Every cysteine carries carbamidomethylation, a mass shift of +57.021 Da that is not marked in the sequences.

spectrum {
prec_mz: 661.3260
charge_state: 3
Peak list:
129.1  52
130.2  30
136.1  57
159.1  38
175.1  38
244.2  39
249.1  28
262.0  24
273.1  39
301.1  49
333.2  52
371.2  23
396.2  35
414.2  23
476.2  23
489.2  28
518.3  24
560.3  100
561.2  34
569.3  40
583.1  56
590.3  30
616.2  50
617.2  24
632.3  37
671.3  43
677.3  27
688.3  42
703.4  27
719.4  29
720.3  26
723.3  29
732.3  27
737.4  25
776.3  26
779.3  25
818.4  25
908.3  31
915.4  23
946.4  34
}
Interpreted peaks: 129.1 -> y1-18 | 136.1 -> immonium Y | 159.1 -> immonium W | 273.1 -> a2 | 301.1 -> b2 | 333.2 -> y2 | 396.2 -> b3-18 | 414.2 -> b3 | 489.2 -> y4 | 590.3 -> y5 | 616.2 -> b5 | 617.2 -> b5 13C | 703.4 -> y6 | 779.3 -> b6 | 908.3 -> b7 | 946.4 -> y8
Matches: {"HYLSDYEKNEITGVWK": 0.99}
Modified residues: none
Formula: C91H132N22O28
Calculated mass: 1980.9581 Da
Explained intensity: 42%
Bond coverage: 10 of 15
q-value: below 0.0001
Source protein: Aminotransferase, class V (Tery_0201, Q119Y4)
Position in protein: 444-459
Taxon: Trichodesmium erythraeum
Measured neutral mass: 1980.956 Da
Stretches of unproven order: H1-Y2, S4-D5, N9-E10, G13-V14, W15-K16

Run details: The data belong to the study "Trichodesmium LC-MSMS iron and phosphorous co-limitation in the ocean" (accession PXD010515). Sample source (organism): Trichodesmium erythraeum IMS101. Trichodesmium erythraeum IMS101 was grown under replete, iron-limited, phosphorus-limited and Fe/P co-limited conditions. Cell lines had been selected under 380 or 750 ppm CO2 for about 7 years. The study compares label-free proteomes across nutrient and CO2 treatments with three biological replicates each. Digestion was done with trypsin. Acquisition instrument: Orbitrap Fusion. The fragment scans are low resolution (about ±0.5 m/z).